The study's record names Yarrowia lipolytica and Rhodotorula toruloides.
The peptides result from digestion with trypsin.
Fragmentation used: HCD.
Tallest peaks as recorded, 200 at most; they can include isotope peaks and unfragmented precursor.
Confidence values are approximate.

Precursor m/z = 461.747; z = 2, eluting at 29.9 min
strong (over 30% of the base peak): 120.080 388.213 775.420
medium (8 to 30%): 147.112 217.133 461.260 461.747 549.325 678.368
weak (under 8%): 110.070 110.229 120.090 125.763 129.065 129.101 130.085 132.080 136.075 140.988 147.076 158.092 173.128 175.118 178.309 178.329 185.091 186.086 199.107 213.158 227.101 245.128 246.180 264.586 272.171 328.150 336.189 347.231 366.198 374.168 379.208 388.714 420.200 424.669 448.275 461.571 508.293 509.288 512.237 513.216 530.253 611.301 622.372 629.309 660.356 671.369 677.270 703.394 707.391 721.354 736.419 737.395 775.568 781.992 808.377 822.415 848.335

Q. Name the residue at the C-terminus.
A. Residue: lysine (K).

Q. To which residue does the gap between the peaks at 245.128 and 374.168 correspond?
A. That is a gap of 129.040, so it matches glutamate (E) (residue mass 129.043).

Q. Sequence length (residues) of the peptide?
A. The peptide is 8 residues long.

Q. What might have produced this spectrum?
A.
#1 FPETTTVK, probability 99%

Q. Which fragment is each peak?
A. 147.11 -> y1 | 246.18 -> y2 | 347.23 -> y3 | 448.28 -> y4 | 549.33 -> y5 | 678.37 -> y6 | 775.42 -> y7 | 388.21 -> y7(2+) | 245.13 -> b2 | 374.17 -> b3 | 129.10 -> y1-18 | 130.09 -> y1-17 | 660.36 -> y6-18 | 379.21 -> y7-18(2+) | 217.13 -> a2 | 461.75 -> p(2+) | 199.11 -> int. PE-28 | 227.10 -> int. PE | 328.15 -> int. PET | 629.31 -> int. PETTTV | 120.08 -> immonium F | 388.71 -> y7(2+) M+1

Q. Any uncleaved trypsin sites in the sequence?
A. No missed sites.

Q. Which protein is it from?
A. Histone acetyltransferase type B catalytic subunit (FGENESH: predicted gene_7.221, A0A0K3CHL3, Rhodotorula toruloides), residues 82 to 89.